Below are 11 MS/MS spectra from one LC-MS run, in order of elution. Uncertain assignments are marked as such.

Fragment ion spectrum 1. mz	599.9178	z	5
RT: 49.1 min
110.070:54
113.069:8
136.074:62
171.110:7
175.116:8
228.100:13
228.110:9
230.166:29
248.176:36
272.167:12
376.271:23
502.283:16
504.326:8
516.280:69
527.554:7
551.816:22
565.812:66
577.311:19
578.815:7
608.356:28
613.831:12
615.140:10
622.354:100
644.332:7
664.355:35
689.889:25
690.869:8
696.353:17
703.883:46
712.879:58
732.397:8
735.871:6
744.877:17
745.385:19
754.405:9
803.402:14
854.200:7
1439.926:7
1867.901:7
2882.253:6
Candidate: [+229.1629]-STSQRIEVLYTPTAM[+15.9949]IRPEPAHPR
ID confidence: 0.90
Formula: C128[13C]4H216N37[15N]O39S
Calculated monoisotopic mass: 2994.5912 Da
Precursor mass error: -12.9 ppm
Bonds covered: 10 of 23
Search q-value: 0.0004
Peak identities: 110.070 H immonium, 136.074 Y immonium, 175.116 y1, 230.166 tag ion, 272.167 y2, 516.280 b7²⁺, 565.812 b8²⁺, 577.311 y5, 622.354 b9²⁺, 664.355 y12-CH4SO²⁺, 696.353 y12²⁺, 703.883 b10²⁺, 712.879 y13-CH4SO²⁺, 735.871 y13-H2O²⁺, 744.877 y13²⁺, 745.385 y13²⁺+i, 754.405 b11²⁺, 803.402 y7

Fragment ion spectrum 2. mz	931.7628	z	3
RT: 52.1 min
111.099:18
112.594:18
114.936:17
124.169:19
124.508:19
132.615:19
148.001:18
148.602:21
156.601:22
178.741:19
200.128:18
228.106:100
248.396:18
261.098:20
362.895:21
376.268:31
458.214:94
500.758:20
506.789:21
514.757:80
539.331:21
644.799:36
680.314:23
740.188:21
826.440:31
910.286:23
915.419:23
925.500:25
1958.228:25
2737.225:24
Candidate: [+229.1629]-ASSHSTDLMEAM[+15.9949]AM[+15.9949]GSVEASYK[+229.1629]
ID confidence: 0.90
Formula: C110[13C]8H191N27[15N]2O42S3
Calculated monoisotopic mass: 2792.3073 Da
Precursor mass error: -14.6 ppm
Bonds covered: 8 of 21
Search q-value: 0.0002
Peak identities: 376.268 y1, 458.214 b7²⁺, 514.757 b8²⁺, 539.331 y2, 644.799 b10²⁺, 680.314 b11²⁺, 826.440 y5, 915.419 b7, 925.500 y6

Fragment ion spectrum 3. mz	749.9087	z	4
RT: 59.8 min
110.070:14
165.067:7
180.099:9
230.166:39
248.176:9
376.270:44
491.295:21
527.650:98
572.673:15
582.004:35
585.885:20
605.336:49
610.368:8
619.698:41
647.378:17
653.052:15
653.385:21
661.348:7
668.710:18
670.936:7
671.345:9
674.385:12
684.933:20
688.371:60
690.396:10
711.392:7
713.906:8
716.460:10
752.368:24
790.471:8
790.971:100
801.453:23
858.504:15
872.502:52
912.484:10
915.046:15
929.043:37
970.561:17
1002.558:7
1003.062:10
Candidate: [+229.1629]-EK[+229.1629]PK[+229.1629]PTPDYLM[+15.9949]QLM[+15.9949]NDK[+229.1629]
ID confidence: 0.99
Formula: C122[13C]16H226N26[15N]4O38S2
Calculated monoisotopic mass: 2995.6534 Da
Precursor mass error: -15.9 ppm
Bonds covered: 12 of 16
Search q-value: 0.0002
Peak identities: 230.166 tag ion, 376.270 y1, 491.295 y2, 527.650 b8³⁺, 582.004 b9³⁺, 585.885 b4²⁺, 605.336 y3, 619.698 b10³⁺, 668.710 b11³⁺, 684.933 b6²⁺, 688.371 y4-CH4SO, 711.392 b12³⁺, 716.460 b2, 752.368 y4, 790.971 b8²⁺, 801.453 y5-CH4SO, 872.502 b9²⁺, 929.043 b10²⁺, 1002.558 b11²⁺, 1003.062 b11²⁺+i

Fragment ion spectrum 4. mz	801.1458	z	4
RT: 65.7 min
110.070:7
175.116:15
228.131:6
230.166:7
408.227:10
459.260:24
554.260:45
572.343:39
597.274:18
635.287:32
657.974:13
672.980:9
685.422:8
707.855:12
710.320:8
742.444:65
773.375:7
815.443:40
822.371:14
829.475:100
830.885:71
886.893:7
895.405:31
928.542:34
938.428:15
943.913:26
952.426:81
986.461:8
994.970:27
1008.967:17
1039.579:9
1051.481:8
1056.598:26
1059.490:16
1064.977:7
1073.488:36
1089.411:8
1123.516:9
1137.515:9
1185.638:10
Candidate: [+229.1629]-RVTNDARENEMDENLEQVSGIIGNLR
ID confidence: 0.99
Formula: C128[13C]4H222N41[15N]O48S
Calculated monoisotopic mass: 3200.6047 Da
Precursor mass error: -15.8 ppm
Bonds covered: 15 of 25
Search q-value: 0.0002
Peak identities: 175.116 y1, 228.131 int. NL, 230.166 tag ion, 408.227 b5²⁺, 459.260 y4, 554.260 b12³⁺, 572.343 y5, 597.274 b13³⁺, 635.287 b14³⁺, 672.980 b15³⁺, 685.422 y6, 707.855 b10²⁺, 742.444 y7, 773.375 b11²⁺, 815.443 b5, 822.371 b12-NH3²⁺, 829.475 y8, 830.885 b12²⁺, 886.893 b13-NH3²⁺, 895.405 b13²⁺, 928.542 y9, 943.913 b14-NH3²⁺, 952.426 b14²⁺, 1008.967 b15²⁺, 1039.579 y10-NH3, 1056.598 y10, 1064.977 b16-NH3²⁺, 1073.488 b16²⁺, 1137.515 b17²⁺, 1185.638 y11

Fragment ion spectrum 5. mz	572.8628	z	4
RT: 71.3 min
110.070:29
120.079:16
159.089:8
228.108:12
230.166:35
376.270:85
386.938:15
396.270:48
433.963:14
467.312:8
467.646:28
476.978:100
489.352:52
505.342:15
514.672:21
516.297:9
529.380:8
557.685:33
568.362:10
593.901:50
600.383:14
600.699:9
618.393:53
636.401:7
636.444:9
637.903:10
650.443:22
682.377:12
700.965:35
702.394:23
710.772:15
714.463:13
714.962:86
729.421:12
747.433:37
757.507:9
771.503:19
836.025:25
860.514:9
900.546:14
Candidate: [+229.1629]-K[+229.1629]K[+229.1629]LELELEELK[+229.1629]
ID confidence: 0.99
Formula: C94[13C]16H190N18[15N]4O28
Calculated monoisotopic mass: 2287.4538 Da
Precursor mass error: -13.8 ppm
Bonds covered: 8 of 10
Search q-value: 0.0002
Peak identities: 230.166 tag ion, 376.270 y1, 396.270 b4³⁺, 433.963 b5³⁺, 476.978 b6³⁺, 489.352 y2, 514.672 b7³⁺, 529.380 b3²⁺, 557.685 b8³⁺, 568.362 p-H2O⁴⁺, 593.901 b4²⁺, 600.383 y3-H2O, 600.699 b9³⁺, 618.393 y3, 650.443 b5²⁺, 714.962 b6²⁺, 729.421 y4-H2O, 747.433 y4, 771.503 b7²⁺, 836.025 b8²⁺, 860.514 y5, 900.546 b9²⁺

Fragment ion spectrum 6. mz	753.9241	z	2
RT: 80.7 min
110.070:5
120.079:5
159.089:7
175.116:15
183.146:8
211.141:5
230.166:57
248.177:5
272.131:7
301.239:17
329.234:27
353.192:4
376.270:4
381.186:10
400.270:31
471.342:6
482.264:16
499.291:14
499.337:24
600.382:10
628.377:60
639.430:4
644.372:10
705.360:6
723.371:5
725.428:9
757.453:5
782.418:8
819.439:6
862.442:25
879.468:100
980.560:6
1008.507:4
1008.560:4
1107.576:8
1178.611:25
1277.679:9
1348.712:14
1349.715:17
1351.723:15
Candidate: [+229.1629]-VAVEPPWPLNR
ID confidence: 0.99
Formula: C68[13C]4H112N17[15N]O17
Calculated monoisotopic mass: 1505.8557 Da
Precursor mass error: -14.7 ppm
Bonds covered: 7 of 10
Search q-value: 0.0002
Peak identities: 159.089 W immonium, 175.116 y1, 183.146 int. PL-CO, 211.141 int. PL, 230.166 tag ion, 272.131 y2-NH3, 301.239 a1, 329.234 b1, 381.186 int. PPW, 400.270 b2, 471.342 a3, 482.264 y4-NH3, 499.291 y4, 499.337 b3, 600.382 a4, 628.377 b4, 705.360 int. PPWPLN, 725.428 b5, 782.418 y6, 862.442 y7-NH3, 879.468 y7, 980.560 a7, 1008.507 y8, 1008.560 b7, 1107.576 y9, 1178.611 y10

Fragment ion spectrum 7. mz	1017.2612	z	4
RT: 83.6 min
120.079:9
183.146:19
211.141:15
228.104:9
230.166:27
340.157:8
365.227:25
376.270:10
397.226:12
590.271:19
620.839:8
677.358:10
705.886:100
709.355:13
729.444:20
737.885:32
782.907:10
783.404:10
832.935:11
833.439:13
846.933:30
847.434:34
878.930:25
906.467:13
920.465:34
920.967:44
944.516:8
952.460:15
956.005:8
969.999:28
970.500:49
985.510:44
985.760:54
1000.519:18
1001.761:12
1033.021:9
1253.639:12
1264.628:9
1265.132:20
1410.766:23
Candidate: [+229.1629]-SSSGM[+15.9949]PIRIENPNQFVPLYTDPQEVLDM[+15.9949]RNK[+229.1629]
ID confidence: 0.60
Peak identities: 120.079 F immonium, 230.166 tag ion, 365.227 y4-CH4SO²⁺, 376.270 y1, 397.226 y4²⁺, 705.886 y10-CH4SO²⁺, 709.355 b11²⁺, 729.444 y4-CH4SO, 737.885 y10²⁺, 878.930 b14²⁺, 952.460 b15²⁺, 1410.766 y10-CH4SO

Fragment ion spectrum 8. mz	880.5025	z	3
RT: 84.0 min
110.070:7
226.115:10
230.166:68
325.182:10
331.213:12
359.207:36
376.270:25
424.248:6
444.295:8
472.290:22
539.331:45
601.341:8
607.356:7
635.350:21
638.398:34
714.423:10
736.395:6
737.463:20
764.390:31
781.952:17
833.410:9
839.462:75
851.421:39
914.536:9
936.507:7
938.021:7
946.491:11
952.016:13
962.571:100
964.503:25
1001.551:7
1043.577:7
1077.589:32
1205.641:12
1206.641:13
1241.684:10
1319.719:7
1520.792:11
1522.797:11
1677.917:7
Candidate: [+229.1629]-ELYESILQK[+229.1629]DPQVVYK[+229.1629]
ID confidence: 0.99
Formula: C114[13C]12H202N23[15N]3O34
Calculated monoisotopic mass: 2638.5190 Da
Precursor mass error: -12.6 ppm
Bonds covered: 14 of 15
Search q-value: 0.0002
Peak identities: 226.115 int. PQ, 230.166 tag ion, 325.182 int. PQV, 331.213 a1, 359.207 b1, 376.270 y1, 424.248 int. PQVV, 444.295 a2, 472.290 b2, 539.331 y2, 601.341 int. QK[+229.1629]D, 607.356 a3, 635.350 b3, 638.398 y3, 714.423 int. LQK[+229.1629]D, 736.395 a4, 737.463 y4, 764.390 b4, 781.952 b9²⁺, 833.410 b5-H2O, 839.462 b10²⁺, 851.421 b5, 936.507 a6, 946.491 b6-H2O, 952.016 b12²⁺, 962.571 y6, 964.503 b6, 1001.551 b13²⁺, 1077.589 b7, 1205.641 b8, 1206.641 b8+i, 1677.917 b10

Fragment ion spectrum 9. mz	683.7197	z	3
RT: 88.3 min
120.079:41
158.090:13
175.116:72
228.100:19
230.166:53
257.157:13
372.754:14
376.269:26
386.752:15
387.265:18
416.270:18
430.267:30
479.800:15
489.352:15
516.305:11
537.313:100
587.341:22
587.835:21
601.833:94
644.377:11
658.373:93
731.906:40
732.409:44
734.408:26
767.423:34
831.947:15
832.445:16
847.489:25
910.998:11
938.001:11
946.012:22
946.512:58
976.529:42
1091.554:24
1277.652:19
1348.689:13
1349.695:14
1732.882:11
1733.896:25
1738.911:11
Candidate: [+229.1629]-NK[+229.1629]ASVDELFAEIVR
ID confidence: 0.99
Formula: C86[13C]8H155N21[15N]2O27
Calculated monoisotopic mass: 2048.1672 Da
Precursor mass error: -14.6 ppm
Bonds covered: 11 of 13
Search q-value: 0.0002
Peak identities: 120.079 F immonium, 158.090 y1-NH3, 175.116 y1, 230.166 tag ion, 257.157 y2-NH3, 386.752 b3²⁺, 387.265 y3, 430.267 b4²⁺, 479.800 b5²⁺, 516.305 y4, 537.313 b6²⁺, 587.341 y5, 601.833 b7²⁺, 658.373 b8²⁺, 731.906 b9²⁺, 732.409 b9²⁺+i, 734.408 y6, 767.423 b10²⁺, 831.947 b11²⁺, 832.445 b11²⁺+i, 847.489 y7, 976.529 y8, 1091.554 y9, 1277.652 y11, 1348.689 y12, 1349.695 y12+i

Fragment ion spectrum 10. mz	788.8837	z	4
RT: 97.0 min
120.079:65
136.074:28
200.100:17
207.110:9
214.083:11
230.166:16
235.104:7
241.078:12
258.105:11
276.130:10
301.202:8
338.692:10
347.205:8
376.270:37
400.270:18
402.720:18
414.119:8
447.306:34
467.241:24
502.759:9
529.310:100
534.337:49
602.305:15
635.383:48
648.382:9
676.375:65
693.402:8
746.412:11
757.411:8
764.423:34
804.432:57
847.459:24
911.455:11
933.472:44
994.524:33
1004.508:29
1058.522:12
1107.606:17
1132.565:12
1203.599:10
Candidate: [+229.1629]-AVEFQEAQAYADDNSLLFM[+15.9949]ETSAK[+229.1629]
ID confidence: 0.99
Formula: C133[13C]8H216N30[15N]2O47S
Calculated monoisotopic mass: 3151.5425 Da
Precursor mass error: -11.7 ppm
Bonds covered: 16 of 23
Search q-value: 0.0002
Peak identities: 120.079 F immonium, 136.074 Y immonium, 200.100 int. AQ, 207.110 int. AY-CO, 230.166 tag ion, 235.104 int. AY, 258.105 int. QE, 276.130 int. FQ, 301.202 b1, 376.270 y1, 400.270 b2, 447.306 y2, 529.310 b3, 534.337 y3, 635.383 y4, 648.382 a4, 676.375 b4, 746.412 y5-H2O, 764.423 y5, 804.432 b5, 847.459 y6-CH4SO, 911.455 y6, 933.472 b6, 994.524 y7-CH4SO, 1004.508 b7, 1058.522 y7, 1107.606 y8-CH4SO, 1132.565 b8, 1203.599 b9

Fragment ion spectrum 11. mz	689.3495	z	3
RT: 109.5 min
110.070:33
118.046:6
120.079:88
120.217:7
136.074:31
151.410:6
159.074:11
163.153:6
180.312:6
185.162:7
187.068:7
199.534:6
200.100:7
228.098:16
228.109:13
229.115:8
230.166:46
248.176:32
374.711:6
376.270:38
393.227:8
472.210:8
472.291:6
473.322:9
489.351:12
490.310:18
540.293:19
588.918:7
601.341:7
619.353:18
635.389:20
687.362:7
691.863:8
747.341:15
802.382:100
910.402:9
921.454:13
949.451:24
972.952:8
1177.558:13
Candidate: [+229.1629]-YFFDFLDAQAENK[+229.1629]
ID confidence: 0.99
Formula: C92[13C]8H142N18[15N]2O27
Calculated monoisotopic mass: 2065.0562 Da
Precursor mass error: -14.3 ppm
Bonds covered: 9 of 12
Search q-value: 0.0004
Peak identities: 120.079 F immonium, 136.074 Y immonium, 159.074 int. DA-CO, 187.068 int. DA, 200.100 int. AQ, 229.115 int. LD, 230.166 tag ion, 376.270 y1, 393.227 b1, 490.310 y2, 540.293 b2, 601.341 y3-H2O, 619.353 y3, 687.362 b3, 802.382 b4, 921.454 a5, 949.451 b5, 1177.558 b7

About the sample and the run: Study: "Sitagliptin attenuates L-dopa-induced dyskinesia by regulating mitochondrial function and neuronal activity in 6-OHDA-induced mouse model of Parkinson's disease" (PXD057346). Material from Mus musculus was analysed. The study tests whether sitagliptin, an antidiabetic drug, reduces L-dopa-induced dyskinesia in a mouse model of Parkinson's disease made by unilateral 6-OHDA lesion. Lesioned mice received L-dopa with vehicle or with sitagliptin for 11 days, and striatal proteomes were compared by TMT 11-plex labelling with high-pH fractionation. Experimental condition: run type: fraction series; material: striatum; mixed conditions: vehicle + L-dopa and sitagliptin + L-dopa; fraction: fraction 11. The digestion used trypsin. How were the spectra acquired? On Orbitrap Exploris 240, using HCD.